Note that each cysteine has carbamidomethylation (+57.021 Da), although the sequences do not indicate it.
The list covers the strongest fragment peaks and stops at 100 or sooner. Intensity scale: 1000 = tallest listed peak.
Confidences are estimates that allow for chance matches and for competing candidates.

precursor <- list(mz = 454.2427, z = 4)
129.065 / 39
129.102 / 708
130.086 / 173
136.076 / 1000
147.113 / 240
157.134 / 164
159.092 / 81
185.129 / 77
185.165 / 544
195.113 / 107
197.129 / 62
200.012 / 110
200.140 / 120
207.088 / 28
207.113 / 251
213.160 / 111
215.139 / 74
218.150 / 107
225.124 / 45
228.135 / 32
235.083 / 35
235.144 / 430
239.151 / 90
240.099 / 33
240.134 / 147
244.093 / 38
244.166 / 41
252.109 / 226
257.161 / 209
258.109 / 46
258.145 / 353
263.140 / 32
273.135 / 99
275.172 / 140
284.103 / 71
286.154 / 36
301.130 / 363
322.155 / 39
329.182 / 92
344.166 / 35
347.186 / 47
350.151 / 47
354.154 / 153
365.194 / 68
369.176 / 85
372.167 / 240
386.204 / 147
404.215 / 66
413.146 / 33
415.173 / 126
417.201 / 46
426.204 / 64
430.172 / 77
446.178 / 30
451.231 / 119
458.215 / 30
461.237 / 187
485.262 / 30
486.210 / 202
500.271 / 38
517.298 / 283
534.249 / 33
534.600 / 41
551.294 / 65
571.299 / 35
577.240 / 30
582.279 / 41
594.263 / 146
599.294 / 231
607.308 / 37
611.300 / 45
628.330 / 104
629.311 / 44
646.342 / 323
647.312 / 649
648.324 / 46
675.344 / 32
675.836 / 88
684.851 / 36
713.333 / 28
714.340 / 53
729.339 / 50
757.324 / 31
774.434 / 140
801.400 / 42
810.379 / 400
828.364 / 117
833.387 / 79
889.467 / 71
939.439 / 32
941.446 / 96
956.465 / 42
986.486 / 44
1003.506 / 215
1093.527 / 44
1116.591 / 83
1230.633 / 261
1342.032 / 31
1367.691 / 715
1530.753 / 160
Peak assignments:
147.113 → y1+
275.172 → y2+
404.215 → y3+
517.298 → y4+
646.342 → y5+
774.434 → y6+
889.467 → y7+
1003.506 → y8+
1116.591 → y9+
1230.633 → y10+
1367.691 → y11+
1530.753 → y12+
801.400 → y13++
534.600 → y13+++
213.160 → b2+
129.102 → y1-H2O+
130.086 → y1-NH3+
257.161 → y2-H2O+
258.145 → y2-NH3+
386.204 → y3-H2O+
500.271 → y4-NH3+
628.330 → y5-H2O+
629.311 → y5-NH3+
986.486 → y8-NH3+
607.308 → y10-NH3++
675.344 → y11-H2O++
675.836 → y11-NH3++
185.165 → a2+
157.134 → int. LA-CO
185.129 → int. LA
200.140 → int. NI-CO
228.135 → int. NI
240.099 → int. EQ-H2O
252.109 → int. HN
258.109 → int. EQ
273.135 → int. YH-CO
301.130 → int. YH
365.194 → int. HNI
372.167 → int. AYH
415.173 → int. YHN
486.210 → int. AYHN
136.076 → imm Y
Putative peptide: VLAYHNINDKELEQK
Conf.: confident
Also possible: none
Mass error: +2.6 ppm; Intensity explained: 61%; Bonds covered: 13 of 14; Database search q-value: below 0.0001; Neutral mass: 1812.942 Da

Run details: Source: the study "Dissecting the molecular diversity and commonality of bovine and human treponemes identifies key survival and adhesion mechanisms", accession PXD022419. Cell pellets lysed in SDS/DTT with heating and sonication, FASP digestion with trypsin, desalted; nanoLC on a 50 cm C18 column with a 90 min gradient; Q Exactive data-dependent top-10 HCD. The sample: organism: Treponema phagedenis; material: cell pellet. The sample was digested using trypsin. Instrument of acquisition: Q Exactive.